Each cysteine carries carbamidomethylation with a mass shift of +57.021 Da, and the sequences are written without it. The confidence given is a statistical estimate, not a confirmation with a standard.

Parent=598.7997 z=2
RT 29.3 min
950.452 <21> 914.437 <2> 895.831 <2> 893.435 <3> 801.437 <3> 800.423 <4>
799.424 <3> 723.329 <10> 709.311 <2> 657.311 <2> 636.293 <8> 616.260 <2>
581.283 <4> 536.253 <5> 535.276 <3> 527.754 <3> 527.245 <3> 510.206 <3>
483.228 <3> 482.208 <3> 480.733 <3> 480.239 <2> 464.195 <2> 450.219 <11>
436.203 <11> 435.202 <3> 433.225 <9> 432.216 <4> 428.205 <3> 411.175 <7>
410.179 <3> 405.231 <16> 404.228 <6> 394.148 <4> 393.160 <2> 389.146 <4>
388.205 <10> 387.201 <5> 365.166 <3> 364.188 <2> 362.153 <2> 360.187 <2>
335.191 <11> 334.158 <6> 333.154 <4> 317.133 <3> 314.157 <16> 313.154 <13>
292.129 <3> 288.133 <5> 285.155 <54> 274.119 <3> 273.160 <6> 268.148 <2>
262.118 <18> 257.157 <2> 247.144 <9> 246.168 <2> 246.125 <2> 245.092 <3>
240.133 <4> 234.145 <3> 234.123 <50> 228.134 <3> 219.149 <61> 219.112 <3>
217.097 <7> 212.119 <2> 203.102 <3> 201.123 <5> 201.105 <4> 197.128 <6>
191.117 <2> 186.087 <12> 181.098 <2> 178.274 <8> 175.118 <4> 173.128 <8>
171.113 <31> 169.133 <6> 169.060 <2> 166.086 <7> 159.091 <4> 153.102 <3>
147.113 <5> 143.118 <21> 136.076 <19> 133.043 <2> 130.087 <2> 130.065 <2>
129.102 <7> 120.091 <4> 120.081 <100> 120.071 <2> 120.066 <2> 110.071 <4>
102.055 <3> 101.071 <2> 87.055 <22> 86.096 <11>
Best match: FVGGLSWDTSK (confidence 98%)
Modified residues: none; Cleavages seen: 8 of 10; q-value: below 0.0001; Observed mass: 1195.585 Da; Termini: one end was not made by the enzyme; Order not fixed by the main ion series: F1-V2, G4-L5
Marked peaks:
y1 +K: 147.113
y2 +S: 234.145
y3 +T: 335.191
y4 +D: 450.219
y5 +W: 636.293
y6 +S: 723.329
y8 +GL: 893.435
y9 +G: 950.452
b2 +FV: 247.144
y1-H2O: 129.102
y1-NH3: 130.087
a2: 219.149
internal GGL: 228.134
internal LSW: 387.201
internal SWD: 389.146
immonium L/I: 86.096
immonium F: 120.081
immonium W: 159.091

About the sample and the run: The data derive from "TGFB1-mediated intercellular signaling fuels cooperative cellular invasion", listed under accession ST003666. The sample was taken from Homo sapiens. Conditioned media from leader and follower cultures; label-free LC-MS/MS proteomics on Orbitrap Fusion Lumos, searched against human UniProtKB/Swiss-Prot. Sample conditions: material: conditioned medium; strain: follower subpopulation. The digesting enzyme was trypsin. Tandem mass spectra were obtained on Thermo Orbitrap Fusion Lumos Tribrid by means of HCD fragmentation.